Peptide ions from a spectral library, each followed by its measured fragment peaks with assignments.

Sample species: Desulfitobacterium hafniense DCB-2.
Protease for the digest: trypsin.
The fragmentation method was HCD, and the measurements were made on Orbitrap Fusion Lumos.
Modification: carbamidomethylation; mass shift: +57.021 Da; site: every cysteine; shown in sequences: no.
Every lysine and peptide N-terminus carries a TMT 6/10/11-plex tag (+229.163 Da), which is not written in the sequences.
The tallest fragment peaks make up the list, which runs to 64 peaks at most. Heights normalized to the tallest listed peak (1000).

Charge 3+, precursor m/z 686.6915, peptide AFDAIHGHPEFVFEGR
110.0722:1000 (immonium H), 116.0717:97, 120.0818:202 (immonium F), 136.0769:411, 155.0828:124,
156.0782:600, 167.0941:137, 175.1205:137 (y1), 178.2479:145, 178.2544:683,
226.1206:229, 227.1046:142, 230.1721:842 (cleaved tag), 232.1418:90 (y2), 257.1732:87,
285.1374:88, 289.1166:95, 303.1478:152, 329.2411:110, 331.2216:136,
343.2577:181, 345.2020:84, 359.2158:122, 374.1732:101 (int. PEF), 376.2794:504,
444.3059:96, 446.2485:92, 473.3324:83, 474.3347:92, 475.3480:83,
504.2492:118, 513.3407:99, 548.2784:82, 563.3079:458 (b3), 573.3499:116,
575.2872:193, 593.3196:178, 610.3933:445, 633.3978:107, 634.3461:471 (b4),
677.8909:208, 680.3515:240, 688.3694:150, 719.4337:106 (a5), 744.4163:172,
747.4319:190 (b5), 751.3886:200, 754.3948:99 (y6), 759.4112:198, 800.5318:84,
815.4538:299, 838.4235:90, 883.4394:95 (y7), 886.4903:385, 941.5110:85 (b7),
980.4915:522 (y8), 999.5769:192, 1015.5786:186, 1039.4980:350, 1043.6123:167,
1070.6145:222, 1174.5759:122 (y10), 1214.7450:86, 1215.7462:208
Estimated probability: 99%

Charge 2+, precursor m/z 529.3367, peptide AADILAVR
112.0880:27 (immonium R-17), 115.0877:30, 116.0717:46, 120.0819:30, 142.0988:52,
143.1192:62 (int. AV-28), 158.0939:124 (y1-17), 171.1144:50 (int. AV), 173.1511:18, 175.1205:650 (y1),
185.1302:23 (int. LA), 186.1546:22, 188.1614:37, 201.1251:20, 227.1774:37 (int. IL),
230.1723:288 (cleaved tag), 231.1149:48, 257.1632:143 (y2-17), 258.1109:30, 262.1535:34,
273.2150:98 (a1), 274.1899:55 (y2), 298.2153:43 (int. ILA), 300.1583:39 (int. ADI), 301.2102:126 (b1),
328.2010:100 (y3-17), 329.1486:20, 344.2529:25 (a2), 345.2278:53 (y3), 357.2269:40,
371.1960:26, 372.2481:68 (b2), 375.2386:36, 389.2747:21, 413.2433:34 (int. ADIL),
415.2908:45, 416.2386:22, 441.2860:34 (y4-17), 442.2336:20, 458.3127:67 (y4),
484.2810:36, 487.2762:1000 (b3), 520.3316:31 (p-18^2+), 538.3030:45, 555.3185:18,
571.3976:669 (y5), 572.3659:48 (a4), 600.3610:785 (b4), 625.3359:50, 669.3990:24 (y6-17),
685.4511:55 (a5), 686.4251:69 (y6), 712.3683:27, 713.4458:602 (b5), 756.4883:39 (a6),
757.4629:164 (y7), 784.4832:535 (b6), 828.5004:171, 882.5121:75, 883.5571:39 (b7),
885.5220:76, 899.5380:395, 900.5380:586, 902.5472:362
Estimated probability: 99%

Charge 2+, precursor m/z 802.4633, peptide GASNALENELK
173.1508:57, 175.1575:32, 176.1610:66, 178.2525:159, 186.1542:80,
188.1609:97, 230.1719:1000 (cleaved tag), 230.1787:52, 244.0947:40 (int. EN), 248.1827:43,
259.1987:86 (a1), 273.1210:33 (int. ASN), 287.1939:219 (b1), 330.2365:227 (a2), 357.1799:31 (int. LEN),
358.2318:206 (b2), 376.2791:493 (y1), 417.2700:88 (a3), 445.2647:181 (b3), 462.2912:51,
489.3642:311 (y2), 517.2867:34, 531.3134:132 (a4), 559.3087:535 (b4), 560.2931:37,
600.3965:51 (y3-18), 602.3511:275 (a5), 618.4080:130 (y3), 630.3463:635 (b5), 698.4055:43,
715.4339:176 (a6), 732.4511:269 (y4), 743.4310:397 (b6), 793.4579:54 (p-18^2+), 793.9510:96 (p-17^2+),
843.4839:52 (y5-18), 844.4791:122 (a7), 861.4949:229 (y5), 872.4741:404 (b7), 941.4951:29,
958.5229:38 (a8), 969.4929:45 (b8-17), 974.5794:159 (y6), 986.5178:307 (b8), 1045.6165:105 (y7),
1071.5690:37, 1087.5663:175 (a9), 1098.5370:53 (b9-17), 1115.5616:370 (b9), 1142.6344:30 (y8-17),
1159.6616:65 (y8), 1200.6515:37 (a10), 1228.6470:131 (b10), 1246.6788:81, 1317.7312:33 (y10),
1374.7518:93, 1427.7819:29, 1428.7675:75, 1429.7653:80, 1431.7795:58,
1445.7911:248, 1446.7881:267, 1448.7966:157, 1449.7957:182
Estimated probability: 99%

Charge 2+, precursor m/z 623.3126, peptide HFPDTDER
110.0720:120 (immonium H), 112.0875:31 (immonium R-17), 116.0715:79, 122.3242:27, 140.7025:34,
155.1272:24, 156.4938:28, 157.2890:25, 158.0938:62 (y1-17), 158.1312:34,
163.8730:34, 166.9091:29, 168.0318:30, 168.8900:26, 170.0934:26,
173.1509:70, 175.1203:415 (y1), 175.1574:36, 178.2488:132, 178.2554:238,
186.1543:46, 188.1612:73, 194.6111:29, 199.1225:27, 209.3630:30,
210.4667:29, 213.0887:95 (int. PD), 217.0834:57 (int. DT), 230.1719:592 (cleaved tag), 230.1801:43,
252.1001:41, 266.3908:31, 269.1267:44, 286.1530:42 (y2-18), 287.1374:111 (y2-17),
304.1639:1000 (y2), 314.1374:38 (int. PDT), 332.5379:33, 339.2371:115 (a1), 367.2324:346 (b1),
429.1654:80 (int. PDTD), 443.2860:41, 486.3066:95 (a2), 514.3023:260 (b2), 520.2402:247 (y4),
531.8002:40, 556.6393:40, 576.2357:44, 618.2447:35 (y5-17), 667.5016:47,
679.0859:33, 715.2975:41 (y6-17), 726.3826:110 (b4), 732.3210:218 (y6), 809.9102:33,
830.4078:56, 879.3908:161 (y7), 921.4614:38, 936.6353:37, 942.4604:149 (b6),
1016.4491:79, 1073.4718:39, 1087.4858:112, 1088.4895:123
Estimated probability: 98%

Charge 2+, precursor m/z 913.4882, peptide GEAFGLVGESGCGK
100.7819:39, 101.7799:46, 102.5194:36, 104.2987:38, 106.1953:39,
110.0721:56, 112.8563:39, 113.8309:44, 114.5467:44, 135.9589:43,
135.9635:45, 144.3787:52, 145.0241:52, 149.3216:62, 168.0791:69,
175.1203:104, 178.2479:152, 178.2544:876, 183.8496:61, 188.1613:87,
193.5261:62, 211.1454:63, 230.1720:1000 (cleaved tag), 230.1789:104, 246.8703:63,
273.2141:89, 287.1945:78 (b1), 298.8541:68, 301.2099:114, 315.2621:96,
326.7734:65, 329.2419:67, 343.2578:186, 375.2017:155, 376.2790:260 (y1),
385.2250:84, 388.2433:76 (a2), 414.2932:76, 416.2384:187 (b2), 457.3015:157,
464.4227:103, 487.2733:105 (b3), 544.3701:311, 607.3560:87, 634.3453:182 (b4),
643.4058:98, 691.3665:212 (b5), 769.4460:123, 801.9677:89, 835.7405:88,
884.4780:122, 903.5189:88 (b7), 923.4532:174 (y7), 948.4485:142, 968.5672:128,
1023.5201:96, 1329.2705:81, 1560.6901:78, 1663.4473:95
Estimated probability: 99%